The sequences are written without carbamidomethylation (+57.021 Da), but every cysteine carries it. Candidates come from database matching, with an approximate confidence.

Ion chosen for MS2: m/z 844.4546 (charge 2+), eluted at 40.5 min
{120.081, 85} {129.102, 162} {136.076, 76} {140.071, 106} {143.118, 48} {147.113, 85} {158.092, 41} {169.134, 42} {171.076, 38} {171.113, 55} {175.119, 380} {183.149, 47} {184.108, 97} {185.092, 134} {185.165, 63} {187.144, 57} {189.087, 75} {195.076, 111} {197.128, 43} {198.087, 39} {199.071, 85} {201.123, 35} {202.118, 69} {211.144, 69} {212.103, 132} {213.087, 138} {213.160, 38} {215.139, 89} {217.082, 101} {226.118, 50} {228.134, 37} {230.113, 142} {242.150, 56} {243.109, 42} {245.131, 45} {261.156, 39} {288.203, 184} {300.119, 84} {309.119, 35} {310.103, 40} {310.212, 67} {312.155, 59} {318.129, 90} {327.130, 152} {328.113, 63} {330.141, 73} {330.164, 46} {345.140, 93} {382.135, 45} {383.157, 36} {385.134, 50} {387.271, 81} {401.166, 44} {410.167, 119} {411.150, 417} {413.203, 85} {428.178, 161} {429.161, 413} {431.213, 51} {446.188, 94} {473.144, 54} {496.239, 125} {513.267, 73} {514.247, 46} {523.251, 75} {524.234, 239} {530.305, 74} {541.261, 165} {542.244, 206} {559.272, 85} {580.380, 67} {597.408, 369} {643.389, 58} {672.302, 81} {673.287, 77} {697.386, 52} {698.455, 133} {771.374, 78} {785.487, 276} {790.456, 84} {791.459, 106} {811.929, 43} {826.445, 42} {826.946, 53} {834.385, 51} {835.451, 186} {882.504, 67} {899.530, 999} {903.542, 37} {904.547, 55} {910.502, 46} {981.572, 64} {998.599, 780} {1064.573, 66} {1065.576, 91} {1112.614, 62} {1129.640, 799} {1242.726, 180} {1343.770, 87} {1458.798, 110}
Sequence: QTDTLMVNSTPIVIR (prob. 0.99)
Molecular formula: C72H126N20O24S
Bonds covered: 12 of 14
Protein: Exported protein (VSAL_I2192, B6EIK7)
Position in protein: 91-105
Organism: Aliivibrio salmonicida
Peak labels: 175.119 -> y1, 288.203 -> y2, 387.271 -> y3, 597.408 -> y5, 698.455 -> y6, 785.487 -> y7, 899.530 -> y8, 998.599 -> y9, 1129.640 -> y10, 1242.726 -> y11, 1343.770 -> y12, 1458.798 -> y13, 230.113 -> b2, 345.140 -> b3, 446.188 -> b4, 559.272 -> b5, 158.092 -> y1-NH3, 580.380 -> y5-NH3, 882.504 -> y8-NH3, 981.572 -> y9-NH3, 1112.614 -> y10-NH3, 212.103 -> b2-H2O, 213.087 -> b2-NH3, 327.130 -> b3-H2O, 328.113 -> b3-NH3, 428.178 -> b4-H2O, 429.161 -> b4-NH3, 541.261 -> b5-H2O, 542.244 -> b5-NH3, 672.302 -> b6-H2O, 673.287 -> b6-NH3, 771.374 -> b7-H2O, 202.118 -> a2, 835.451 -> parent-H2O²⁺, 171.076 -> internal ST-H2O, 183.149 -> internal PI-CO, 185.165 -> internal IV-CO, 187.144 -> internal TL-CO, 189.087 -> internal ST, 197.128 -> internal TL-H2O, 199.071 -> internal TD-H2O, 211.144 -> internal PI, 213.160 -> internal IV, 215.139 -> internal TL, 217.082 -> internal TD, 245.131 -> internal LM, 300.119 -> internal TDT-H2O, 310.212 -> internal PIV, 312.155 -> internal DTL-H2O, 318.129 -> internal TDT, 330.164 -> internal DTL, 431.213 -> internal TDTL

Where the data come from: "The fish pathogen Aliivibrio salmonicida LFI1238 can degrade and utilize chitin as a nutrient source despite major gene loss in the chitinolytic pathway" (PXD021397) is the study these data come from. Sample source (organism): Aliivibrio salmonicida LFI1238. Sample details: strain: LFI1238; medium: minimal medium with 1% beta-chitin as sole carbon source; time: mid-exponential phase. The proteins had been digested by trypsin. Acquired on Q Exactive with HCD.